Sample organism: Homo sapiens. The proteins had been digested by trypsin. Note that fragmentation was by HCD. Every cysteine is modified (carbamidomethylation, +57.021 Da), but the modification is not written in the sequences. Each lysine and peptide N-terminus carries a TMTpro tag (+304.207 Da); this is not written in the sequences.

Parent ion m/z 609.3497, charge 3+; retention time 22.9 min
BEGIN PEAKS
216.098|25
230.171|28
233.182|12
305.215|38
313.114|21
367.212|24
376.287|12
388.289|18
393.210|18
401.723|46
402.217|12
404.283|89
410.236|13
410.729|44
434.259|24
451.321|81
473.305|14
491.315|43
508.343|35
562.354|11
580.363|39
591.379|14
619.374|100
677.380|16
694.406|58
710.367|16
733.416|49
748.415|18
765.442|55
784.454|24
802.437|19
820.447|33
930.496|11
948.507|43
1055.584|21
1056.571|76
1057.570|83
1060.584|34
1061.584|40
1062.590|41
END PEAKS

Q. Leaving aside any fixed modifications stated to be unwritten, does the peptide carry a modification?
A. Nope.

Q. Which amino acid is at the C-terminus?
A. Lysine, i.e. K.

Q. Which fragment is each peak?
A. y1 (451.321) | y2 (580.363) | y3 (694.406) | y4 (765.442) | b1 (404.283) | b2 (491.315) | b3 (619.374) | b4 (733.416) | b5 (820.447) | b6 (948.507) | b7 (1061.584) | y2-H2O (562.354) | y3-NH3 (677.380) | y4-NH3 (748.415) | b2-H2O (473.305) | b5-H2O (802.437) | b6-H2O (930.496) | a1 (376.287) | a3 (591.379) | int. SQ (216.098) | intact tag (305.215) | b7 iso1 (1062.590)

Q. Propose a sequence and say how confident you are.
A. VSQNSQLANEK (confidence 0.99)